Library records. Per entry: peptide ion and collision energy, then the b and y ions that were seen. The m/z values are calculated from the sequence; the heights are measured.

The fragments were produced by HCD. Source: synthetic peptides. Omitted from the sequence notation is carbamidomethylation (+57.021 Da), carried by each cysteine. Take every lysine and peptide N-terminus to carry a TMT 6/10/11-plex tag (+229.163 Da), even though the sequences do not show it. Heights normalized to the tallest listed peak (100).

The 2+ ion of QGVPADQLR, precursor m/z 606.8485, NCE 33
175.1190/40 = y1+
288.2030/3 = y2+
358.2288/33 = b1+
399.7271/1 = y7++
415.2502/22 = b2+
416.2616/100 = y3+
514.3187/83 = b3+
531.2885/3 = y4+
611.3714/1 = b4+
682.4086/7 = b5+
699.3784/40 = y6+
797.4355/52 = b6+
798.4468/27 = y7+
855.4683/23 = y8+
925.4941/15 = b7+
1038.5781/6 = b8+

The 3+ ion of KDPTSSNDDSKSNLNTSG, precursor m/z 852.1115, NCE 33
163.0713/1 = y2+
264.1190/2 = y3+
294.2177/2 = b1++
351.7312/100 = b2++
378.1619/1 = y4+
450.7814/5 = b4++
494.2974/4 = b5++
537.8134/3 = b6++
587.4281/2 = b1+
594.8349/5 = b7++
652.3483/13 = b8++
702.4550/8 = b2+
709.8618/20 = b9++
753.3778/2 = b10++
932.0068/4 = b11++
975.5228/2 = b12++
1032.5443/10 = b13++
1089.0863/6 = b14++
1136.6108/6 = y9+
1146.1078/5 = b15++
1251.6378/3 = y10+
1418.7163/1 = b9+
1852.8722/2 = y16+

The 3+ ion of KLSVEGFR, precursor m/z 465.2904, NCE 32
175.1190/40 = y1+
294.2177/22 = b1++
350.7597/12 = b2++
379.2088/35 = y3+
394.2757/34 = b3++
443.8099/29 = b4++
508.2514/11 = y4+
508.3312/65 = b5++
536.8420/100 = b6++
607.3198/15 = y5+
610.3762/40 = b7++
694.3519/27 = y6+
807.4359/26 = y7+

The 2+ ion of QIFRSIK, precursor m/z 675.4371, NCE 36
358.2288/68 = b1+
366.7501/3 = y4++
376.2757/100 = y1+
387.7448/5 = b4++
431.2608/6 = b5++
440.2843/10 = y5++
471.3128/38 = b2+
487.8029/7 = b6++
489.3598/30 = y2+
576.3918/47 = y3+
618.3813/19 = b3+
774.4824/31 = b4+
861.5144/15 = b5+
879.5613/21 = y5+
974.5984/25 = b6+

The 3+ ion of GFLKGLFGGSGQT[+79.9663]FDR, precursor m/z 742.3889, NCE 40
175.1190/100 = y1+
287.1917/13 = b1+
290.1459/12 = y2+
434.2601/20 = b2+
437.2143/25 = y3+
452.8047/17 = b4++
481.3154/28 = b5++
537.8574/53 = b6++
547.3442/12 = b3+
611.3916/30 = b7++
639.9023/22 = b8++
668.4131/21 = b9++
711.9291/20 = b10++
740.4398/19 = b11++
804.4691/18 = b12++

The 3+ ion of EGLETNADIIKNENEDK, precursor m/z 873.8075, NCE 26
376.2757/100 = y1+
780.9535/100 = y9++
1059.5156/33 = b8+
1122.5735/67 = b16++

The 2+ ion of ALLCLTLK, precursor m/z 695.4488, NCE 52
301.2073/100 = b1+
376.2757/26 = y1+
414.2914/56 = b2+
489.3598/7 = y2+
527.3754/20 = b3+
590.4075/5 = y3+
687.4061/10 = b4+
703.4915/1 = y4+
800.4902/1 = b5+